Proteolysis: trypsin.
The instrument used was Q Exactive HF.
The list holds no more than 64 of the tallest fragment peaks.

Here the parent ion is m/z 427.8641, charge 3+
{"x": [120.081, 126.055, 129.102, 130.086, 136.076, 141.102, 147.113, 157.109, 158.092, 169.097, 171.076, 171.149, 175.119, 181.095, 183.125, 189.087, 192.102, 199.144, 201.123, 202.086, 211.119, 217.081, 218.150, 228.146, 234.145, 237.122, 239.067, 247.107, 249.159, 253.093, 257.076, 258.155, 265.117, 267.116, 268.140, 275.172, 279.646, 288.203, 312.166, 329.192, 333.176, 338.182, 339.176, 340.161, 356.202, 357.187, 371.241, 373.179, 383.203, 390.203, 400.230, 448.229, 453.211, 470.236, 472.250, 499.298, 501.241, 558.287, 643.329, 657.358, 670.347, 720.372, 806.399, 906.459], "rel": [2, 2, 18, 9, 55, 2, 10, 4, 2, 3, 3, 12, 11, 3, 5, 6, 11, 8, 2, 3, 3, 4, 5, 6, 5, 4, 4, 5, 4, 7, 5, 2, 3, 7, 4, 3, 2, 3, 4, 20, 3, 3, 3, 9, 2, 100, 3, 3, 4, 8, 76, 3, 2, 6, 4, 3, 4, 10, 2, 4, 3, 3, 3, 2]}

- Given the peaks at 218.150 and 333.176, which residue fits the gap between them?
  Between the peaks lies a gap of 115.026, matching aspartate (D), for which the residue mass is 115.027.

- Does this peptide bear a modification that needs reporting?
  No modifications to list.

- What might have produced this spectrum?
  YTSEMSIHDAK (firm)

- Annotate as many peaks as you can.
  m/z 147.113: y1+
m/z 218.150: y2+
m/z 333.176: y3+
m/z 470.236: y4+
m/z 670.347: y6+
m/z 265.117: b2+
m/z 129.102: y1-H2O+
m/z 130.086: y1-NH3+
m/z 201.123: y2-NH3+
m/z 453.211: y4-NH3+
m/z 247.107: b2-H2O+
m/z 237.122: a2+
m/z 136.076: imm(Y)

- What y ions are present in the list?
  y1, y2, y3, y4 and y6.

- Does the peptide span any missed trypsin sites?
  Zero missed sites.

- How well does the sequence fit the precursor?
  The error is -0.2 ppm relative to the theoretical m/z of 427.8642.